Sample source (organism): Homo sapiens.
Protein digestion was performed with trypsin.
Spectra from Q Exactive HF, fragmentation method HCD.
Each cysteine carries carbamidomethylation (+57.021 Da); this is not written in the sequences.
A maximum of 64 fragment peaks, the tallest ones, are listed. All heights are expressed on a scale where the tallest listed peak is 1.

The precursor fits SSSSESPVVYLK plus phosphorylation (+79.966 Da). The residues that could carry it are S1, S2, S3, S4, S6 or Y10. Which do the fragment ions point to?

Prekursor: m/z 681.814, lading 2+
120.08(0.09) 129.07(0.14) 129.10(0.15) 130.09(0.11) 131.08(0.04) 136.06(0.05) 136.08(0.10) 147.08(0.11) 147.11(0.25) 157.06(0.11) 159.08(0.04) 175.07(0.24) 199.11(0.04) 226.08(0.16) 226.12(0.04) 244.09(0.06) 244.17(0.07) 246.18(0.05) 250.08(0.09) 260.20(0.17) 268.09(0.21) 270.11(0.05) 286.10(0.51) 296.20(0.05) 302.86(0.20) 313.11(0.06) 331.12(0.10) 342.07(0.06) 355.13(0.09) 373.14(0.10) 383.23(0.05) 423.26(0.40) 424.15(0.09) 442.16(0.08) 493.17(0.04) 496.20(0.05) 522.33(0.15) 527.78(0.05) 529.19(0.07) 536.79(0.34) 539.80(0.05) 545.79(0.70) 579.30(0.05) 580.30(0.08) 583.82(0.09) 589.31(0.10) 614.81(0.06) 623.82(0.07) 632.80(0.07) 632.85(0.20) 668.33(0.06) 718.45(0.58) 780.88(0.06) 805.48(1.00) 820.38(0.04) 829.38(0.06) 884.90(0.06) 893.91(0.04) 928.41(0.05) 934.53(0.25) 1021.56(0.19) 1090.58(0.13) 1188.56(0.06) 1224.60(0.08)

S3 bears the modification, and the peptide is SSS[Phospho]SESPVVYLK. For b2 at 175.07 and y10 at 1188.56, S3 gives a match and placement on S2 gives none. When tested against b3 at 342.07 and y9 at 1021.56, the placement at S3 holds and the placement at S4 does not. On the basis of b2 at 175.07 and y10 at 1188.56, the site that fits is S3, not S1.

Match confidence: confident
Matched peaks:
* 129.10 = y1-H2O
* 130.09 = y1-NH3
* 136.08 = imm Y
* 147.08 = a2
* 147.11 = y1
* 157.06 = b2-H2O
* 175.07 = b2
* 244.09 = b3-H3PO4
* 260.20 = y2
* 296.20 = int. PVV
* 331.12 = b4-H3PO4
* 342.07 = b3
* 383.23 = int. SPVV
* 423.26 = y3
* 522.33 = y4
* 545.79 = y10-H3PO4++
* 589.31 = y11-H3PO4++
* 718.45 = y6
* 805.48 = y7
* 934.53 = y8
* 1021.56 = y9
* 1090.58 = y10-H3PO4
* 1188.56 = y10